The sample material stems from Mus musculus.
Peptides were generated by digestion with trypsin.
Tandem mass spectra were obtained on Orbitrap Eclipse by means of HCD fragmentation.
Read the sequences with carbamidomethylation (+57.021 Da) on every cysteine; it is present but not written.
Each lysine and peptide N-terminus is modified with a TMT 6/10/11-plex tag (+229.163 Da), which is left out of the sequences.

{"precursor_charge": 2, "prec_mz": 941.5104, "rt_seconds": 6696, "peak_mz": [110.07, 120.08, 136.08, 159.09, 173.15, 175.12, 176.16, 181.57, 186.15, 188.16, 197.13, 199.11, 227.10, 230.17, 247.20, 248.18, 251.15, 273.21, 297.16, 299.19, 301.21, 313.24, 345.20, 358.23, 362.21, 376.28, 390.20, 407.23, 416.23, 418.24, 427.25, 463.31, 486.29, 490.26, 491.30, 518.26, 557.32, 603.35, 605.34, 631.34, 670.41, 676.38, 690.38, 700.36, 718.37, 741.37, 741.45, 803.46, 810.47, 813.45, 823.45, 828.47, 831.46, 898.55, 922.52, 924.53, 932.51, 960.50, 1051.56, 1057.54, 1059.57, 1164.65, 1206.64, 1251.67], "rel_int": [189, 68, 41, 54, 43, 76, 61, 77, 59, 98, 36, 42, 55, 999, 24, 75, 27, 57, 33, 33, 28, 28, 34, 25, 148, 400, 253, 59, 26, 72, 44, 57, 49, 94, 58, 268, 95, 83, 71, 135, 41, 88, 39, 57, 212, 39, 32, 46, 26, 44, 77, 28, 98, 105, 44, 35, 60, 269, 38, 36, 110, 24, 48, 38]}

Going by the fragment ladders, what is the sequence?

Precursor neutral mass is 1881.006 Da (m/z 941.5104, charge state 2+).

y series read C-terminus first; origin at water plus a proton (19.018):
y1 376.28: +357.26 = K(+229.16)
y2 491.30: +115.02 = D
y3 605.34: +114.04 = N
y4 676.38: +71.04 = A
y5 823.45: +147.07 = F
y6 922.52: +99.07 = V
y7 1051.56: +129.04 = E
y8 1164.65: +113.09 = L/I
y9 1251.67: +87.02 = S
Beyond the last y ion, up to the whole peptide (MH+): 630.34 = unidentified residues

b series, N-terminal residue first, counted from a proton (1.007):
b1 390.20: +389.19 = C(+57.02) with the terminal +229.16
b2 518.26: +128.06 = Q
b3 631.34: +113.08 = L/I
b4 718.37: +87.03 = S
b5 831.46: +113.09 = L/I
b6 960.50: +129.04 = E
b7 1059.57: +99.07 = V
b8 1206.64: +147.07 = F

Assigned peptide CQLSLEVFANDK, theoretical mass 1881.007 Da. These steps cannot tell L from I.

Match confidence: firm, 99%
Fragment matches: cleaved tag 230.17; y_1 376.28; b_6 960.50; b_2 518.26; b_1 390.20; b_4 718.37; a_1 362.21; b_3 631.34; b_7 1059.57; b_5 831.46; a_2 490.26; y_4 676.38; a_3 603.35; y_5 823.45; y_3 605.34; F immonium 120.08; parent-H2O^2 932.51; y_2 491.30; b_4-H2O 700.36; b_8 1206.64; a_5 803.46; y_6 922.52; b_5-H2O 813.45; a_4 690.38; y_7 1051.56; y_9 1251.67; y_8 1164.65